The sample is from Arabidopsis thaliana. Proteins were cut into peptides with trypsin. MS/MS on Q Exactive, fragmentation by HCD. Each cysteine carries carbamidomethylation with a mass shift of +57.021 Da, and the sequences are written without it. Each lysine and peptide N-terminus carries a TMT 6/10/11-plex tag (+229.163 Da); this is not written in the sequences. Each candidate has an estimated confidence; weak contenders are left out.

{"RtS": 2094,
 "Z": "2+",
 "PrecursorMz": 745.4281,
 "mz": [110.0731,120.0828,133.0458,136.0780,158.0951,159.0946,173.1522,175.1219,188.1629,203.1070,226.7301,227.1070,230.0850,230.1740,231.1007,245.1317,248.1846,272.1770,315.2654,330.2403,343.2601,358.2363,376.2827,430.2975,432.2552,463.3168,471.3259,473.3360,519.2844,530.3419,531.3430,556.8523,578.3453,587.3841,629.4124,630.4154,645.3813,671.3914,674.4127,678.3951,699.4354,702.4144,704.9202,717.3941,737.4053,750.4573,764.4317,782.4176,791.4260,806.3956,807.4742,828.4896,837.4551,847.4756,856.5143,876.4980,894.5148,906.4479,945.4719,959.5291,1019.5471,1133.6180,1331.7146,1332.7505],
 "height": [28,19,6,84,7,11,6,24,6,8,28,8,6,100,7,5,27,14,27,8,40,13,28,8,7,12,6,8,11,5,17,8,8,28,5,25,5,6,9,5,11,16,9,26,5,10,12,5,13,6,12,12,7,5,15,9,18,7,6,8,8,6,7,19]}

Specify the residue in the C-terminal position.
Arginine (R)

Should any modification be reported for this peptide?
No reportable modification.

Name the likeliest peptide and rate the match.
QIIDEMVSVAR
Probability: 99%
Runners-up: none

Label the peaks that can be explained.
y(1)-NH3 (158.0951), y(1) (175.1219), intact tag (230.1740), a(1) (330.2403), b(1) (358.2363), y(4) (432.2552), b(2) (471.3259), y(5) (531.3430), b(4) (699.4354), y(7) (791.4260), b(5) (828.4896), y(8) (906.4479), b(6) (959.5291), y(9) (1019.5471)

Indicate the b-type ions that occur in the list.
b1, b2, b4, b5 and b6.

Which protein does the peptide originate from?
Protein DOWNY MILDEW RESISTANCE 6 (DMR6, Q9FLV0), residues 75 to 85; number of other genes with the same peptide: 1.

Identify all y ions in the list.
y1, y4, y5, y7, y8 and y9.

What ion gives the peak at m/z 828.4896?
At m/z 828.4896 the ion is b(5), which denotes the first 5 residues (QIIDE), charge 1+.